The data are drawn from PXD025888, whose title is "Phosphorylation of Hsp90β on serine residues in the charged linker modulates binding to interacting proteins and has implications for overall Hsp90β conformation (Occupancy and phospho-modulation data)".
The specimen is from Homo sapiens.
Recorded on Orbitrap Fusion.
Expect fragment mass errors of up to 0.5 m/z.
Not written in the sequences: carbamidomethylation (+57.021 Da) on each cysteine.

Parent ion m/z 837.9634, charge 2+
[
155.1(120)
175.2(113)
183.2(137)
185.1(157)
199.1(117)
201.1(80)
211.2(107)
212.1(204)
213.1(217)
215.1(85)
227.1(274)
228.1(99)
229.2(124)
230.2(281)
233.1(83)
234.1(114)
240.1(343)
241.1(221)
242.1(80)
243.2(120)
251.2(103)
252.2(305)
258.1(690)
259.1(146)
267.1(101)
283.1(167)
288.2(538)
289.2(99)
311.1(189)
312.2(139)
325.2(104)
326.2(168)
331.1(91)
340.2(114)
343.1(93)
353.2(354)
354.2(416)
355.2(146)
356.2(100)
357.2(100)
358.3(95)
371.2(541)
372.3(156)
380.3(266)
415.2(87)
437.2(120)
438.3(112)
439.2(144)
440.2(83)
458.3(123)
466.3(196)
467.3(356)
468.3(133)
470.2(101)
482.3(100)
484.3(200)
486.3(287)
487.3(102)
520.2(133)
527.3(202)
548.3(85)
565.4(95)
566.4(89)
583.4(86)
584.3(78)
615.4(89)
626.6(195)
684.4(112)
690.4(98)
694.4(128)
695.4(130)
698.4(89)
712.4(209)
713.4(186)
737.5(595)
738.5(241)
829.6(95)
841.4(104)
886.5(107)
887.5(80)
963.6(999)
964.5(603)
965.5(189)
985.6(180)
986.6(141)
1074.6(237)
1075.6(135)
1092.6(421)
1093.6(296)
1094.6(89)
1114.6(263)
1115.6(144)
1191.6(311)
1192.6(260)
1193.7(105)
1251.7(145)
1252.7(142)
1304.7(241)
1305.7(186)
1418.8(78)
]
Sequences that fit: {"QEILVEPEPLFGAPK[Label:13C(6)15N(2)]": "secure"}
PTMs: a heavy SILAC label on K15
Monoisotopic mass: 1673.9120 Da
Explained intensity: 53%
Bonds covered: 10 of 14
Protein match: UBX domain-containing protein 7 (UBXN7, O94888)
Residues: 85-99
Organism: Homo sapiens
Identified fragments: 155.1 is y1, 230.2 is a2, 234.1 is y2-H2O, 240.1 is b2-H2O, 252.2 is y2, 258.1 is b2, 353.2 is b3-H2O, 354.2 is b3-NH3, 355.2 is b3-NH3+i, 371.2 is b3, 372.3 is b3+i, 380.3 is y4, 466.3 is b4-H2O, 467.3 is b4-NH3, 468.3 is b4-NH3+i, 482.3 is y9^2, 484.3 is b4, 527.3 is y5, 565.4 is b5-H2O, 583.4 is b5, 684.4 is a6, 694.4 is b6-H2O, 695.4 is b6-NH3, 712.4 is b6, 737.5 is y7, 738.5 is y7+i, 963.6 is y9, 964.5 is y9+i, 1074.6 is y10-H2O, 1092.6 is y10, 1093.6 is y10+i, 1191.6 is y11, 1192.6 is y11+i, 1304.7 is y12, 1305.7 is y12+i